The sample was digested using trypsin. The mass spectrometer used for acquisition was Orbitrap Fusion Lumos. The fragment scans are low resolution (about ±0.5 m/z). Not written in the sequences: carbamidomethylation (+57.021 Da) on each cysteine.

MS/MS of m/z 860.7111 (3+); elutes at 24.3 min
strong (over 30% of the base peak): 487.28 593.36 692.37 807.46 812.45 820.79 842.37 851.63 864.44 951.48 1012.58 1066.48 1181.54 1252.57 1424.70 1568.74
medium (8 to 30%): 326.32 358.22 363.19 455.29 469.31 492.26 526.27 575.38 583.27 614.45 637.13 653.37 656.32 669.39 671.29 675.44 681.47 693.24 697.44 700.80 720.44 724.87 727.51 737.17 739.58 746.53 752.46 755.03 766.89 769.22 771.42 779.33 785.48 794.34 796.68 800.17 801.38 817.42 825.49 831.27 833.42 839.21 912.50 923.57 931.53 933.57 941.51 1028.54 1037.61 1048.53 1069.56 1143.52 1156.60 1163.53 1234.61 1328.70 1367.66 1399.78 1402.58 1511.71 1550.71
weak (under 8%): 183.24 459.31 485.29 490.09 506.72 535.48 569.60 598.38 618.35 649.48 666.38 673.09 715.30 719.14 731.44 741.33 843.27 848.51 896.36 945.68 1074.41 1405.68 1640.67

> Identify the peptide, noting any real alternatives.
{"TGKAEPLDEAGSGDADDSGDVTETSR": "99%"}

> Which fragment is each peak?
951.48: y9
1181.54: y11
1066.48: y10
864.44: y8
593.36: y5
487.28: b5
1252.57: y12
692.37: y6
812.45: b8
1568.74: y16
807.46: y7
1012.58: b10
1424.70: y14
820.79: y17++
697.44: b7
941.51: b9
492.26: y4
1367.66: y13
363.19: y3
1048.53: y10-H2O
1069.56: b11
1163.53: y11-H2O
1511.71: y15
669.39: a7
1328.70: b14
700.80: b15++
1234.61: y12-H2O
1550.71: y16-H2O
1156.60: b12
358.22: b4
923.57: b9-H2O
933.57: y19-H2O++ or y9-H2O
675.44: y13-H2O++ or y6-NH3
575.38: y5-H2O
693.24: y6 isotope
469.31: b5-H2O
1399.78: b15
506.72: b10++
459.31: a5
535.48: b11++
598.38: b13-H2O++

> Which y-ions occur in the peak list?
y3, y4, y5, y6, y7, y8, y9, y10, y11, y12, y13, y14, y15, y16 and y17.